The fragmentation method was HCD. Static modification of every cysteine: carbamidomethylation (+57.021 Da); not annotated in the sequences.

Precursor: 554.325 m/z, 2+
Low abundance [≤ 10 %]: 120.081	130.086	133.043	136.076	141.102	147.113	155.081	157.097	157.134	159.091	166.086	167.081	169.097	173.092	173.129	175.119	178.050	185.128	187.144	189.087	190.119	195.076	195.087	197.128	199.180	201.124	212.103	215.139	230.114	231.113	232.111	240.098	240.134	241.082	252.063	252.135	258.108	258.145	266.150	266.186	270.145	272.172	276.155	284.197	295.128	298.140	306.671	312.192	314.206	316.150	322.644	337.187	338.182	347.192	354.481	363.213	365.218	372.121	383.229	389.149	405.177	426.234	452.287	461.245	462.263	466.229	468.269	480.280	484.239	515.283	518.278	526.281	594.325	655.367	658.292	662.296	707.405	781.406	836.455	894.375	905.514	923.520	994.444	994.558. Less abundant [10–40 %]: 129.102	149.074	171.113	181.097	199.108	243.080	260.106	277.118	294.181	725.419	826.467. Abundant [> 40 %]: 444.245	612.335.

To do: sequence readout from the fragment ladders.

The precursor has m/z 554.325 and charge 2+, which gives a neutral mass of 1106.635 Da.

y ladder, read from the C-terminal end, beginning with water plus a proton (19.018):
y1 147.113: +128.095 = K
y2 276.155: +129.042 = E
y3 347.192: +71.037 = A
y4 444.245: +97.053 = P
y5 515.283: +71.038 = A
y6 612.335: +97.052 = P
y7 725.419: +113.084 = L/I
y8 826.467: +101.048 = T
y9 923.520: +97.053 = P
y10 994.558: +71.038 = A
Step from the last y ion to MH+: 113.08 = L/I

b series, N-terminal residue first, counted from a proton (1.007):
b2 185.128: +184.121 = a mass that would fit A + L/I
b4 383.229: +198.101 = a mass that would fit P + T

Record: peptide LAPTIPAPAEK, matched; mass 1106.634 Da, calculated. The mass differences alone cannot distinguish L from I.

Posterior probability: 99%
Identified fragments:
ion	m/z
y1-H2O	129.102
y1-NH3	130.086
AP-CO internal	141.102
y1	147.113
a2	157.134
AP internal	169.097
PT-CO internal	171.113
PT-H2O internal	181.097
b2	185.128
TI-CO internal	187.144
TI-H2O internal	197.128
PT internal	199.108
TI internal	215.139
APA internal	240.134
APT-H2O internal	252.135
y5++	258.145
PAP internal	266.150
APT internal	270.145
y2	276.155
PTI-H2O internal	294.181
PAE internal	298.140
y6++	306.671
PTI internal	312.192
PAPA internal	337.187
y3	347.192
y7++	363.213
b4-H2O	365.218
b4	383.229
y4-H2O	426.234
y4	444.245
y9++	462.263
PAPAE internal	466.229
PTIPA internal	480.280
y5	515.283
y6-H2O	594.325
y6	612.335
y7-H2O	707.405
y7	725.419
y8	826.467
y9-H2O	905.514
y9	923.520
y10	994.558